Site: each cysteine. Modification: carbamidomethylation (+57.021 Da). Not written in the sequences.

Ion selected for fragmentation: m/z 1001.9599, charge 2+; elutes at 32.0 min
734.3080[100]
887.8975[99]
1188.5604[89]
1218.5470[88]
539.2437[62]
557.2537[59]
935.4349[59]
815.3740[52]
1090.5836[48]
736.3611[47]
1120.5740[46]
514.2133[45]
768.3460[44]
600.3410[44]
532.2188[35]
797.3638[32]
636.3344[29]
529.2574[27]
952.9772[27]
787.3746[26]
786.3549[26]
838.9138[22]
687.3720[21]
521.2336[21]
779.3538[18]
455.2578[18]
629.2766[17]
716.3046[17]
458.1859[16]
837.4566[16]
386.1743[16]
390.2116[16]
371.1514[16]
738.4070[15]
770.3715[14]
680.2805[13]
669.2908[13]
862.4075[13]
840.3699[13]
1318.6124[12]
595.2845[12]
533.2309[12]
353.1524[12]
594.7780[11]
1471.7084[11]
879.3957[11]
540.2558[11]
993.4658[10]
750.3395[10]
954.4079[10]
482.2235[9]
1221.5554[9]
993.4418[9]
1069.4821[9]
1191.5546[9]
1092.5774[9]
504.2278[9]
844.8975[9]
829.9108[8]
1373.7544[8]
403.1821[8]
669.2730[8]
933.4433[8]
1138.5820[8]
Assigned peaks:
403.1821,b4
455.2578,internal PSAAK
504.2278,a5
514.2133,b5-H2O
532.2188,b5
594.7780,y11++
595.2845,y11++ isotope
629.2766,b6
636.3344,y6-H3PO4
687.3720,y14-H3PO4++
716.3046,b7
734.3080,y6
736.3611,y14++
787.3746,a8
797.3638,b8-H2O
815.3740,b8
862.4075,y7
933.4433,y8
952.9772,p-H3PO4++
993.4658,p-NH3++
1090.5836,y11-H3PO4
1188.5604,y11
1373.7544,y14-H3PO4
1471.7084,y14
Matches:
  SLDSEPSVPSAAKPPS(ph)PEK (very likely)
Modifications: phosphorylation on S16
Explained intensity: 43%
Protein: Pogo transposable element with ZNF domain (POGZ, Q7Z3K3)
Protein positions: 410-428
Taxon: Homo sapiens
Order not shown by the fragments: S1-S4, P9-A11, P14-K19

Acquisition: The sample material stems from Homo sapiens. The peptides result from digestion with trypsin. Instrument: autoflex.